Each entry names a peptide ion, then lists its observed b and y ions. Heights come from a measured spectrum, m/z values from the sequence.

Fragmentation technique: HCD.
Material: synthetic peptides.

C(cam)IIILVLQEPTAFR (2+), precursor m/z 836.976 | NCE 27
175.119 360 y1
274.122 689 b2
387.206 769 b3
500.290 609 b4
591.325 430 y5
613.374 300 b5
712.443 300 b6
720.367 330 y6
848.426 739 y7
961.510 959 y8
1060.579 999 y9
1173.663 659 y10
1286.747 559 y11
1399.831 310 y12

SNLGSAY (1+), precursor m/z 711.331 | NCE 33
182.081 170 y1
202.082 999 b2
253.118 190 y2
315.166 190 b3
340.150 50 y3
372.188 90 b4
397.172 60 y4
459.220 80 b5
510.256 50 y5
530.257 50 b6

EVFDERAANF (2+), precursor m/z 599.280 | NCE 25
166.086 270 y1
229.118 360 b2
280.129 220 y2
351.166 20 y3
376.187 30 b3
388.682 10 b6(2+)
485.225 190 y8(2+)
491.214 20 b4
516.741 30 b9(2+)
534.759 20 y9(2+)
578.305 110 y5
707.347 220 y6
776.357 40 b6
822.374 420 y7
847.394 30 b7
918.432 160 b8
969.442 999 y8
1032.474 90 b9
1068.511 10 y9

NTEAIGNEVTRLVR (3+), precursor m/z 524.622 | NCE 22
216.098 230 b2
345.140 50 b3
416.178 80 b4
493.791 30 y8(2+)
522.301 480 y9(2+)
529.262 20 b5
578.844 350 y10(2+)
614.362 659 y11(2+)
678.883 999 y12(2+)
729.407 60 y13(2+)

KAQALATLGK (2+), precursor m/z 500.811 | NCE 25
147.113 198 y1
200.139 198 b2
204.134 534 y2
317.218 163 y3
328.198 116 b3
399.235 81 b4
401.245 35 y8(2+)
418.266 163 y4
427.758 12 b9(2+)
436.764 12 y9(2+)
489.303 256 y5
512.319 163 b5
583.356 105 b6
602.387 221 y6
673.424 372 y7
684.404 163 b7
797.488 256 b8
801.483 534 y8
854.509 186 b9
872.520 999 y9

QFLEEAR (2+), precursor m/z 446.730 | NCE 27
175.119 180 y1
246.156 450 y2
276.134 90 b2
309.166 220 y5(2+)
375.199 569 y3
382.701 20 y6(2+)
389.218 30 b3
504.241 999 y4
617.325 969 y5
764.394 140 y6

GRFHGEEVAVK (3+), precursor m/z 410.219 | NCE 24
147.113 330 y1
246.181 70 y2
249.632 250 b4(2+)
278.143 110 b5(2+)
317.218 60 y3
342.664 190 b6(2+)
361.198 20 b3
366.200 30 y7(2+)
407.186 529 b7(2+)
416.287 80 y4
434.730 10 y8(2+)
456.720 629 b8(2+)
492.238 999 b9(2+)
498.257 120 b4
508.264 30 y9(2+)
541.773 110 b10(2+)
545.329 150 y5
555.279 20 b5
674.372 70 y6
684.321 30 b6
731.393 250 y7
813.364 70 b7
912.432 30 b8
983.469 190 b9

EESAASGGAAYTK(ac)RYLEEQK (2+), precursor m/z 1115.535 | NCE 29
147.113 140 y1
259.092 220 b2
275.171 470 y2
346.124 120 b3
404.214 360 y3
417.162 230 b4
488.199 180 b5
533.257 410 y4
646.341 80 y5
689.274 50 b8
735.883 50 y11(2+)
760.311 80 b9
799.912 70 y13(2+)
809.404 190 y6
828.423 300 y14(2+)
831.348 60 b10
849.410 60 b16(2+)
871.939 609 y15(2+)
907.458 569 y16(2+)
913.931 50 b17(2+)
942.976 410 y17(2+)
965.505 260 y7
986.492 999 y18(2+)
1051.013 330 y19(2+)
1135.611 250 y8
1236.658 470 y9
1399.722 390 y10
1421.666 70 b14
1470.759 380 y11
1541.796 60 y12
1598.817 290 y13
1655.839 460 y14
1697.813 200 b16
1742.871 430 y15
1813.908 150 y16
1826.856 220 b17
1955.898 200 b18

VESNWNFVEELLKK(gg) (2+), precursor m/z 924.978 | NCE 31
229.118 480 b2
261.156 599 y1
316.150 110 b3
389.251 999 y2
430.193 140 b4
502.335 470 y3
615.419 310 y4
616.273 210 b5
710.385 50 y10(2+)
730.315 120 b6
744.461 360 y5
767.407 60 y11(2+)
810.923 190 y12(2+)
873.504 799 y6
875.444 110 y13(2+)
877.384 190 b7
972.572 859 y7
976.452 80 b8
1105.495 60 b9
1119.641 709 y8
1233.684 849 y9
1347.622 50 b11
1419.763 300 y10
1533.806 50 y11
1620.838 160 y12